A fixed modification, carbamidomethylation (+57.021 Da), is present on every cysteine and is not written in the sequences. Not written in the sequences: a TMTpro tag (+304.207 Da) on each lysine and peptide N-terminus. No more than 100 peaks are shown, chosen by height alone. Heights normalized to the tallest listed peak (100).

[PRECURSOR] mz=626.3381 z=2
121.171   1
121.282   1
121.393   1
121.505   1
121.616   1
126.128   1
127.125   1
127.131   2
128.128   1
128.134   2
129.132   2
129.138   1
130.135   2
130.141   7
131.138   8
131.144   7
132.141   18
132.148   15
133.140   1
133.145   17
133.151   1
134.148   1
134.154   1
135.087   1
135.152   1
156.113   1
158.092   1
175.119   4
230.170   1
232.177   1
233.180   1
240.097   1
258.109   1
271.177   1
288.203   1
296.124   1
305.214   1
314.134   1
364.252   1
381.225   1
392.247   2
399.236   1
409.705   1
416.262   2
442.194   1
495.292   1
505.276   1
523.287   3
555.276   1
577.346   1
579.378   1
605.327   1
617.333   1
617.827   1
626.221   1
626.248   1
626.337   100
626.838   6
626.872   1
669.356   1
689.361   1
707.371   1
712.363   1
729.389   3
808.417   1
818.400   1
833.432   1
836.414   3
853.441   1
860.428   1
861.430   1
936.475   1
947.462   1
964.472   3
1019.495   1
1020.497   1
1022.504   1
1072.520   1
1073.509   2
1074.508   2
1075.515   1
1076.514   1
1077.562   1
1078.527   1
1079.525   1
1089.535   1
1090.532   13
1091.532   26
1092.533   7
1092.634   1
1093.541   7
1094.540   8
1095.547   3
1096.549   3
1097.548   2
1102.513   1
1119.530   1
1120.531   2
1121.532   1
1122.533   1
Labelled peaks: 175.119 [y1 +R] | 288.203 [y2 +I] | 416.262 [y3 +Q] | 729.389 [y6 +PSE] | 860.428 [y7 +M] | 392.247 [b1 +S] | 523.287 [b2 +M] | 707.371 [b4 +PS] | 836.414 [b5 +E] | 964.472 [b6 +Q] | 1077.562 [b7 +I] | 158.092 [y1-NH3] | 271.177 [y2-NH3] | 399.236 [y3-NH3] | 712.363 [y6-NH3] | 505.276 [b2-H2O] | 689.361 [b4-H2O] | 818.400 [b5-H2O] | 364.252 [a1] | 495.292 [a2] | 808.417 [a5] | 936.475 [a6] | 617.333 [prec-H2O++] | 617.827 [prec-NH3++] | 626.337 [prec++] | 296.124 [internal PSE-H2O] | 314.134 [internal PSE] | 442.194 [internal PSEQ] | 555.276 [internal PSEQI] | 305.214 [tag ion] | 126.128 [reporter] | 127.125 [reporter] | 127.131 [reporter] | 128.128 [reporter] | 128.134 [reporter] | 129.132 [reporter] | 129.138 [reporter] | 130.135 [reporter] | 130.141 [reporter] | 131.138 [reporter] | 131.144 [reporter] | 132.141 [reporter] | 132.148 [reporter] | 133.140 [reporter] | 133.145 [reporter] | 133.151 [reporter] | 134.148 [reporter] | 134.154 [reporter] | 135.152 [reporter] | 626.838 [prec++ isotope] | 861.430 [y7 isotope]
Possible identities:
#1 SMPSEQIR (prob. 0.99)
PTMs: only the fixed ones
Chemical formula: C46[13C]7H91N13[15N]2O17S
Matched intensity: 71%
Bonds covered: 6 of 7
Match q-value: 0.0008
Source protein: Eukaryotic translation initiation factor 3 subunit A (Eif3a, P23116)
Residues: 513-520
Residues whose order the peaks leave open: P3-S4

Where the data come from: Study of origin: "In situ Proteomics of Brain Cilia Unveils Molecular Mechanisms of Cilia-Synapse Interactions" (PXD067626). Sample organism: Mus musculus. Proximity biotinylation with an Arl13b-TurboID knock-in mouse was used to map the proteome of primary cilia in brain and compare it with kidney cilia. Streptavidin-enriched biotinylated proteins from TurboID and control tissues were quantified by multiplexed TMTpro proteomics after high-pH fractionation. Protease for the digest: trypsin. Precursors were fragmented using HCD.